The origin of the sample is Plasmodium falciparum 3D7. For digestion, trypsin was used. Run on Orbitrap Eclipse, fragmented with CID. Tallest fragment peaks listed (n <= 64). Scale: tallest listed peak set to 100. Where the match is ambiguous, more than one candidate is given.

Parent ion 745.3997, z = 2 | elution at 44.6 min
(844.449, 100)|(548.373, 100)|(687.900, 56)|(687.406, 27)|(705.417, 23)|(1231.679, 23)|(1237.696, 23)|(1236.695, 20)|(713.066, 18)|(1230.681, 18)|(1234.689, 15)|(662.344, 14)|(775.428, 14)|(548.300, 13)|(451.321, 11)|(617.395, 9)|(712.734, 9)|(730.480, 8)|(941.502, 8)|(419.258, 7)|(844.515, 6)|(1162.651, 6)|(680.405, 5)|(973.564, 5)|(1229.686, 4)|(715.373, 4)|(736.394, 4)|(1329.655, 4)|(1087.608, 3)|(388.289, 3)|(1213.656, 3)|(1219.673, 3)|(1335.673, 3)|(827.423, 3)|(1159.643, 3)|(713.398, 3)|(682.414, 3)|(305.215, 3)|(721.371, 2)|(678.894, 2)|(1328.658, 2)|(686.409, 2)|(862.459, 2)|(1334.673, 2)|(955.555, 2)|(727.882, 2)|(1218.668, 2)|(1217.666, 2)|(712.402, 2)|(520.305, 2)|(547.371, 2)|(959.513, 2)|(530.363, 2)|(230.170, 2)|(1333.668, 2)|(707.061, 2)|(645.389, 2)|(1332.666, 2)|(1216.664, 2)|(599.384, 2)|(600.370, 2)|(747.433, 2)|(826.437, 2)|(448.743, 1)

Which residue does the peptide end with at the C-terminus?
Lysine, symbol K.

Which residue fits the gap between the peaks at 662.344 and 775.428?
A difference of 113.084 is observed; it matches leucine or isoleucine (L/I), residue mass 113.084.

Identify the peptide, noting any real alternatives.
1. [+304.2071]-NENIS[+79.9663]PK[+304.2071]: firm

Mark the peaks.
305.215 [intact tag] | 419.258 [b1] | 451.321 [y1] | 520.305 [a2] | 530.363 [y2-H2O] | 548.300 [b2] | 548.373 [y2] | 617.395 [y3-H3PO4] | 662.344 [b3] | 715.373 [y3] | 730.480 [y4-H3PO4] | 736.394 [prec-H2O^2] | 747.433 [a4] | 775.428 [b4] | 844.449 [b5-H3PO4] | 844.515 [y5-H3PO4] | 941.502 [b6-H3PO4] | 973.564 [y6-H3PO4]

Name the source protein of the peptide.
Alternative splicing factor ASF-1, putative (PF3D7_1119800, Q8IIG9), residues 191 to 197.

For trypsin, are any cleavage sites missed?
The peptide contains none.

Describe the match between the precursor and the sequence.
Error in ppm: +0.9 (calculated m/z 745.3990).

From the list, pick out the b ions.
b1, b2, b3 and b4.